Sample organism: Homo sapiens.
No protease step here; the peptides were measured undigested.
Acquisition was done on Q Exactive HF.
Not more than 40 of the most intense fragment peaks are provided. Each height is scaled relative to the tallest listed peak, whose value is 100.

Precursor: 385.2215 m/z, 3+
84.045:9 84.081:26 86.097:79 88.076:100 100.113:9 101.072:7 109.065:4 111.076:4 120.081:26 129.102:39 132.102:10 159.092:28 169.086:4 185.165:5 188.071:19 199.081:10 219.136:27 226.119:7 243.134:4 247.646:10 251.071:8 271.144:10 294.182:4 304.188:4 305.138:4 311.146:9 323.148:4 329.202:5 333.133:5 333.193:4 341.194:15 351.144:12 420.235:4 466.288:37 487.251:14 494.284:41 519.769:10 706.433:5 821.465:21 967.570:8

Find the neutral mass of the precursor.
(m/z − 1.00728) × 3 = 1152.643 Da.

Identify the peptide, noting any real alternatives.
SRIHLVDKW
Reliability: near certain

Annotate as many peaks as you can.
* 84.081 = imm K-NH3
* 86.097 = imm L/I
* 159.092 = imm W
* 247.646 = b4(2+)
* 304.188 = b5(2+)
* 333.193 = y2
* 466.288 = a4
* 494.284 = b4
* 706.433 = b6
* 821.465 = b7

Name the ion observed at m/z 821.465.
You are looking at b7 at m/z 821.465, which corresponds to the first 7 residues (SRIHLVD), charge 1+.

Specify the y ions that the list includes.
y2.

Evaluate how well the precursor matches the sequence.
The calculated m/z equals 385.2207; accordingly, the error equals +2.0 ppm.